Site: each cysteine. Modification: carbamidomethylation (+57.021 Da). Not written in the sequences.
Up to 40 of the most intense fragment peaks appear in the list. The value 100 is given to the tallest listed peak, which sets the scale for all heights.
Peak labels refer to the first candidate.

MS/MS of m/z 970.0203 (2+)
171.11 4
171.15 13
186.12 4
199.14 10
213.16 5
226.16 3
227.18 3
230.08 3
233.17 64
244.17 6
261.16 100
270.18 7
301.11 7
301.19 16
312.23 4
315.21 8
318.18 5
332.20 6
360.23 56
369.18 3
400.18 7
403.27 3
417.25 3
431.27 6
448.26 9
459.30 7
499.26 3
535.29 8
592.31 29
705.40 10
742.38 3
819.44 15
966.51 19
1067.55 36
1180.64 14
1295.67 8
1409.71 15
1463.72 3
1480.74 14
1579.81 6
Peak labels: 244.17 (y2 +PK), 301.19 (y3 +G), 448.26 (y4 +F), 535.29 (y5 +S), 592.31 (y6 +G), 705.40 (y7 +I), 819.44 (y8 +N), 966.51 (y9 +F), 1067.55 (y10 +T), 1180.64 (y11 +I), 1295.67 (y12 +D), 1409.71 (y13 +N), 1480.74 (y14 +A), 1579.81 (y15 +V), 261.16 (b2 +FI), 360.23 (b3 +V), 459.30 (b4 +V), 226.16 (y2-H2O), 1463.72 (y14-NH3), 742.38 (b7-NH3), 233.17 (a2), 171.11 (VA internal), 171.15 (VV-CO internal), 199.14 (VV internal), 213.16 (IV internal), 230.08 (ND internal), 270.18 (VVA internal), 301.11 (AND internal), 312.23 (IVV internal), 400.18 (VAND internal)
Match: FIVVANDITFNIGSFGPK [very strong]
Modifications: none | Formula: C92H139N21O25 | Calculated mass: 1938.0251 Da | Explained intensity: 92% | Bond coverage: 15 of 17 | Order not shown by the fragments: F1-I2, P17-K18

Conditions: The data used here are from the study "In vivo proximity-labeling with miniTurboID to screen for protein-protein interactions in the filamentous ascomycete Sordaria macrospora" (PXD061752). The sample was taken from Sordaria macrospora. The sample: material: mycelium, biotin affinity-enriched proteins; medium: Biomalt maize medium. Proteins were cut into peptides with trypsin. Source instrument: Q Exactive HF. These are deconvoluted peaks, so an ion of higher charge, the precursor included, can appear at its 1+ m/z.